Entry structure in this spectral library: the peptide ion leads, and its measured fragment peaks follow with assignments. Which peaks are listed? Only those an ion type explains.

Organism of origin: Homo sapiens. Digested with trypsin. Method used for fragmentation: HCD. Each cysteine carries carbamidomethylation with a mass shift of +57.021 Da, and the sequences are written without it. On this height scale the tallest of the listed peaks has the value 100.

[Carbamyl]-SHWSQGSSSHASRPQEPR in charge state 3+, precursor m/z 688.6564
1) 101.072:9 (immonium Q)
2) 110.072:100 (immonium H)
3) 159.092:3 (immonium W)
4) 175.120:6 (y1)
5) 197.104:4 (internal SH-CO)
6) 198.125:2 (internal PQ-CO)
7) 207.088:3 (internal SH-H2O)
8) 225.099:20 (internal SH)
9) 226.119:9 (internal PQ)
10) 250.094:13 (b2-H2O)
11) 255.146:2 (y2-NH3)
12) 268.105:40 (b2)
13) 272.173:49 (y2)
14) 296.151:3 (internal HW-CO)
15) 324.147:4 (internal HW)
16) 411.179:7 (internal HWS)
17) 426.190:5 (a3)
18) 454.185:14 (b3)
19) 470.753:1 (y8++)
20) 541.218:6 (b4)
21) 626.329:4 (y5)
22) 645.310:5 (y17+++)
23) 651.267:3 (b5-H2O)
24) 669.277:2 (b5)
25) 669.833:1 (y12++)
26) 682.980:1 (p-NH3+++)
27) 698.343:11 (y13++)
28) 753.859:2 (y14-NH3++)
29) 762.372:7 (y14++)
30) 805.889:50 (y15++)
31) 889.922:2 (y16-H2O++)
32) 890.415:4 (y16-NH3++)
33) 896.895:7 (b16++)
34) 898.929:44 (y16++)
Confidence: 99%

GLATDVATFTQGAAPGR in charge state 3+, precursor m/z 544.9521
1) 101.072:15 (immonium Q)
2) 120.081:77 (immonium F)
3) 143.118:92 (a2)
4) 158.094:11 (y1-NH3)
5) 165.100:8 (y3++)
6) 171.113:58 (b2)
7) 175.119:32 (y1)
8) 226.118:11 (internal APG)
9) 242.150:17 (b3)
10) 270.109:17 (internal ATD-H2O)
11) 288.118:16 (internal ATD)
12) 312.167:43 (y3-NH3)
13) 329.193:48 (y3)
14) 400.231:26 (y4)
15) 440.215:7 (b5-H2O)
16) 471.270:20 (y5)
17) 528.289:100 (y6)
18) 639.324:18 (y7-NH3)
19) 656.346:33 (y7)
20) 757.396:22 (y8)
21) 904.456:9 (y9)
22) 1005.507:13 (y10)
23) 1076.543:8 (y11)
Confidence: 99%

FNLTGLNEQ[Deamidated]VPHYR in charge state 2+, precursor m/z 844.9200
1) 120.081:17 (immonium F)
2) 175.119:10 (y1)
3) 235.119:3 (internal PH)
4) 245.091:5 (b2-NH3)
5) 262.118:49 (b2)
6) 338.178:4 (y2)
7) 375.203:11 (b3)
8) 475.243:5 (y3)
9) 476.245:5 (b4)
10) 515.260:3 (b5-H2O)
11) 555.267:6 (y4-NH3)
12) 572.292:100 (y4)
13) 618.355:3 (a6)
14) 646.353:4 (b6)
15) 657.820:6 (y11++)
16) 671.361:14 (y5)
17) 714.371:6 (y12++)
18) 800.409:21 (y6)
19) 836.408:14 (p-NH3++)
20) 929.448:16 (y7)
21) 1043.488:49 (y8)
22) 1156.570:18 (y9)
23) 1213.597:53 (y10)
24) 1314.637:40 (y11)
25) 1427.720:12 (y12)
Confidence: 99%

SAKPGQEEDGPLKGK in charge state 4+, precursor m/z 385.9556
1) 127.087:4 (internal PG-CO)
2) 129.102:100 (y1-H2O)
3) 130.086:8 (y1-NH3)
4) 131.082:34 (a2)
5) 147.113:9 (y1)
6) 155.082:6 (internal PG)
7) 159.076:10 (b2)
8) 186.124:4 (y2-H2O)
9) 200.139:8 (internal AK)
10) 204.134:18 (y2)
11) 226.154:2 (internal KP)
12) 271.686:9 (y5++)
13) 276.643:2 (b6-NH3++)
14) 283.140:6 (internal PGQ)
15) 300.198:25 (y6++)
16) 314.219:3 (y3-H2O)
17) 332.229:11 (y3)
18) 357.712:4 (y7++)
19) 381.697:2 (p-NH3++++)
20) 411.236:2 (internal KPGQ)
21) 412.182:5 (internal PGQE)
22) 413.227:8 (y8-H2O++)
23) 418.882:6 (y12+++)
24) 422.234:2 (y8++)
25) 441.250:2 (b5)
26) 445.313:9 (y4)
27) 461.583:6 (y13+++)
28) 477.748:9 (y9-H2O++)
29) 486.753:2 (y9++)
30) 542.369:9 (y5)
31) 569.305:3 (b6)
32) 579.292:4 (y11++)
33) 599.387:14 (y6)
34) 618.815:7 (y12-H2O++)
35) 619.309:18 (y12-NH3++)
36) 627.820:26 (y12++)
37) 656.252:6 (internal PGQEED)
38) 714.414:9 (y7)
39) 843.465:2 (y8)
Confidence: 99%